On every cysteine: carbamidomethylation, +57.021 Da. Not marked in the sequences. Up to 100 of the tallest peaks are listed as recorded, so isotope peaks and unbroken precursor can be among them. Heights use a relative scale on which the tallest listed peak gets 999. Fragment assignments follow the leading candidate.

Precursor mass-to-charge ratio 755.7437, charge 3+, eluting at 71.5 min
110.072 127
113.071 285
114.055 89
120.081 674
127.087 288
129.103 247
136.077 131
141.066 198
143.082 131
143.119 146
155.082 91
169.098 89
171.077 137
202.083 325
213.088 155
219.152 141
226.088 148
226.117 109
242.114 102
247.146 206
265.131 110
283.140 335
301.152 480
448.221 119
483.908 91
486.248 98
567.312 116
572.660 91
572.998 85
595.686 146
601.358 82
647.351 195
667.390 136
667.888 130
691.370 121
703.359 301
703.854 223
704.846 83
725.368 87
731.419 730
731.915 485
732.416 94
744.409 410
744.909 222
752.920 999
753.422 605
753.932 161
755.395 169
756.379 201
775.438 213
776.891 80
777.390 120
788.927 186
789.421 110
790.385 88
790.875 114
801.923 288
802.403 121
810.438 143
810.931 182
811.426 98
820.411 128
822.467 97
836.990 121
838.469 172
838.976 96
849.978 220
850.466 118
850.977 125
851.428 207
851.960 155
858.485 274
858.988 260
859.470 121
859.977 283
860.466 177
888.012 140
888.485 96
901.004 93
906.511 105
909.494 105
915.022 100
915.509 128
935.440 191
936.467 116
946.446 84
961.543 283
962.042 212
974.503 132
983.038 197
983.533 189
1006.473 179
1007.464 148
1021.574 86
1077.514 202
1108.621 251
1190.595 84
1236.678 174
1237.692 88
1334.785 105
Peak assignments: 120.08: imm. F; 202.08: b2; 283.14: b3-18; 301.15: b3; 448.22: b4; 647.35: y6; 744.41: y13-17^2+; 744.91: y13-17^2+ isotope; 752.92: y13^2+; 753.42: y13^2+ isotope; 775.44: y7; 801.92: y14-17^2+; 810.44: y14^2+; 859.98: y15^2+; 909.49: y16^2+; 983.04: y17^2+; 983.53: y17^2+ isotope; 1021.57: y9; 1108.62: y10; 1236.68: y11; 1237.69: y11 isotope
Peptide candidates:
1. NSVFVVDPK[Carbamyl]QSFVKGTVQSR (80%)
Neutral mass: 2264.209 Da

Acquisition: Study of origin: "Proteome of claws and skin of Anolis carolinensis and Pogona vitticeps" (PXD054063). The study covers Anolis carolinensis and Pogona vitticeps. The sample: material: back skin. Digested with trypsin. Peptides were fragmented with HCD and the spectra were recorded on Orbitrap Exploris 480.